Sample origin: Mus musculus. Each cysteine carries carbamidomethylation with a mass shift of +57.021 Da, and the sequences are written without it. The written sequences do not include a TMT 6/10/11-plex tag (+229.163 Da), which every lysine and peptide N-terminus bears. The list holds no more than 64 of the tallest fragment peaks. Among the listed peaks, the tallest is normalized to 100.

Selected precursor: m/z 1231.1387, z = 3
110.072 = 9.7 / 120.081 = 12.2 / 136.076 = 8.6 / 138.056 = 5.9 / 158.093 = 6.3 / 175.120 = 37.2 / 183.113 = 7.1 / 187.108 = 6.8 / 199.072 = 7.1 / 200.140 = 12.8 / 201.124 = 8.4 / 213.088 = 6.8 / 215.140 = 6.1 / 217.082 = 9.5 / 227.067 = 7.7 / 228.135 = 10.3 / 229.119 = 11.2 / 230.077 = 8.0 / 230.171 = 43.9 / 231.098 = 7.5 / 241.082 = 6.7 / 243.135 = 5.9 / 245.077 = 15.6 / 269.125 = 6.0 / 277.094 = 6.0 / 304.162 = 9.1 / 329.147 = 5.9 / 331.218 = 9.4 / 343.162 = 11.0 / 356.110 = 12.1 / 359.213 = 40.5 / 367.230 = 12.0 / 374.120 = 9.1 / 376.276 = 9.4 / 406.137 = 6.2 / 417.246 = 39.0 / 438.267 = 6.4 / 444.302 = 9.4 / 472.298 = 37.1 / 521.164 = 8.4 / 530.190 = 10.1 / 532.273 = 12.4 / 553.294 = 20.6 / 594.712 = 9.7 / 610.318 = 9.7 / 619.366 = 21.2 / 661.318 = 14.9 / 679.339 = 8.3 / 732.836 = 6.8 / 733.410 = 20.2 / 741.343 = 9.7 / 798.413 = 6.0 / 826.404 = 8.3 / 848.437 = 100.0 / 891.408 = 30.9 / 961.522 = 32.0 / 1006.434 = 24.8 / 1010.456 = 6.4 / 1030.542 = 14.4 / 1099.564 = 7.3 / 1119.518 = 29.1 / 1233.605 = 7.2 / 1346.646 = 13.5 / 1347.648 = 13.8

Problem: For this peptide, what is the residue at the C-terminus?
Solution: Arginine (R)

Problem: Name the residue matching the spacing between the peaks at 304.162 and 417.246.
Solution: It works out to 113.084, which fits leucine or isoleucine (L/I) (residue mass 113.084).

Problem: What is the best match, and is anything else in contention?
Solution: EIFNDLS[Phospho]S[Phospho]S[Phospho]S[Phospho]EDEEDVNILDTEEDLER
Posterior probability: 0.99

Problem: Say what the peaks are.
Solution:
- imm F, 120.081
- y1-NH3, 158.093
- y1, 175.120
- internal DT-H2O, 199.072
- internal NI-CO, 200.140
- internal DL-CO, 201.124
- internal TE-H2O, 213.088
- internal LE-CO, 215.140
- internal DT, 217.082
- internal ED-H2O, 227.067
- internal NI, 228.135
- internal DL, 229.119
- internal ND, 230.077
- intact tag, 230.171
- internal TE, 231.098
- internal LE, 243.135
- internal ED, 245.077
- y2, 304.162
- internal DVN, 329.147
- a1, 331.218
- internal NDL, 343.162
- internal EDE-H2O, 356.110
- b1, 359.213
- internal EDE, 374.120
- y3, 417.246
- a2, 444.302
- b2, 472.298
- y4, 532.273
- b3, 619.366
- y5, 661.318
- b4, 733.410
- b5, 848.437
- y7, 891.408
- b6, 961.522
- y8, 1006.434
- b7-H3PO4, 1030.542
- y9, 1119.518
- y11, 1346.646
- y11 isotope, 1347.648